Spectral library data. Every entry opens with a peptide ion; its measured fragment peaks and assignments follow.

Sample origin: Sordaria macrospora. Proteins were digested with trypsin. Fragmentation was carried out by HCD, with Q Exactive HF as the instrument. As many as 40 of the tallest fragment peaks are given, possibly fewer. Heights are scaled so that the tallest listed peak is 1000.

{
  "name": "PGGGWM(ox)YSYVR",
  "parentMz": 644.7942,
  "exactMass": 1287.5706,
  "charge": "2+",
  "mz_array": [102.056, 110.071, 115.088, 120.081, 127.087, 130.050, 136.076, 147.114, 148.061, 155.082, 157.134, 158.093, 159.092, 175.119, 185.128, 212.103, 219.098, 244.166, 269.125, 305.094, 362.148, 363.834, 427.209, 437.254, 438.856, 455.199, 524.281, 612.794, 687.348, 770.388, 807.836, 834.382, 956.453, 1013.482, 1070.499, 1127.526, 1128.542, 1134.511, 1191.515, 1331.565],
  "intensity_array": [148, 303, 72, 97, 319, 114, 259, 86, 726, 486, 286, 108, 380, 708, 82, 333, 155, 138, 310, 225, 73, 74, 340, 115, 75, 86, 387, 85, 632, 638, 90, 299, 153, 88, 410, 1000, 457, 79, 359, 84],
  "annotation": ["", "", "", "", "a2", "", "Y immonium", "", "", "b2", "", "y1-17", "W immonium", "y1", "", "b3", "", "", "b4", "", "", "", "a5", "y3", "", "b5", "y4", "precursor-64^2+", "y5", "y6-64", "", "y6", "", "y8-64", "y9-64", "y10-64", "", "y9", "y10", ""]
}
Probability: 0.99